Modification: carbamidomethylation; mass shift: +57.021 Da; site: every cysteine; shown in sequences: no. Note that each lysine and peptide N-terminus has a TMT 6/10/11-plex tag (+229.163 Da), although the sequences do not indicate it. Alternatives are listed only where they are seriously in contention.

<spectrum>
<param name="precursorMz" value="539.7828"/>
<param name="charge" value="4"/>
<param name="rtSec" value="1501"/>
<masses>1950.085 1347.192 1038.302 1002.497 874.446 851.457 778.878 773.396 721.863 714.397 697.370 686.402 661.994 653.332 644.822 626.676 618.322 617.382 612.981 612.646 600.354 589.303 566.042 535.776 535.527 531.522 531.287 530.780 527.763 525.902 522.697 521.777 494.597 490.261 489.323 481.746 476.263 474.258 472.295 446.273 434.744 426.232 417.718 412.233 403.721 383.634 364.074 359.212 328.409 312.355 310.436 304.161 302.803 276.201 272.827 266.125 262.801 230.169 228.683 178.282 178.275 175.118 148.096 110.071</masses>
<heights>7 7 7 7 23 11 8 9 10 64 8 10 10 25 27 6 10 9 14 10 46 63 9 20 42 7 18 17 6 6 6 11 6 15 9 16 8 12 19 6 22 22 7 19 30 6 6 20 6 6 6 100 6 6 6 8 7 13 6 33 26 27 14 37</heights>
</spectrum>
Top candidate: EIQNHQTENGKDER
Posterior probability: 99%
Chemical formula: C83[13C]8H148N26[15N]2O32; Monoisotopic mass: 2155.1024 Da; Mass error: -0.1 ppm; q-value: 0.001; Observed mass: 2155.102 Da
Fragment matches:
- y1, 175.118
- y2, 304.161
- y6^2, 474.258
- y8^2, 589.303
- y9^2, 653.332
- y10^2, 721.863
- y11^2, 778.878
- b1, 359.212
- b2, 472.295
- b3, 600.354
- b4, 714.397
- b5, 851.457
- b5^2, 426.232
- b6^2, 490.261
- b12^3, 618.322
- y9-NH3^2, 644.822
- b4-NH3, 697.370
- b5-NH3^2, 417.718
- b6-NH3^2, 481.746
- a4, 686.402
- precursor-NH3^4, 535.527
- int. HQ, 266.125
- H immonium, 110.071
- intact tag, 230.169
- precursor-NH3^4 iso1, 535.776

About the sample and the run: Species in the dataset: Canis lupus familiaris and Angiostrongylus vasorum. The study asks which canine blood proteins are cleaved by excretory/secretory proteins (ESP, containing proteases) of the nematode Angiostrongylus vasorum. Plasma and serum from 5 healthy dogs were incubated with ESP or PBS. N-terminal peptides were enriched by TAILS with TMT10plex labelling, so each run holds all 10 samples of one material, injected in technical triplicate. Experimental condition: material: serum; health: healthy; tmt channels: Angiostrongylus vasorum ESP-treated and PBS control, 5 dogs each; extract: post-polymer N-terminal peptides (TAILS). Protein digestion was performed with trypsin. Instrument: Orbitrap Fusion Lumos; fragmentation: HCD.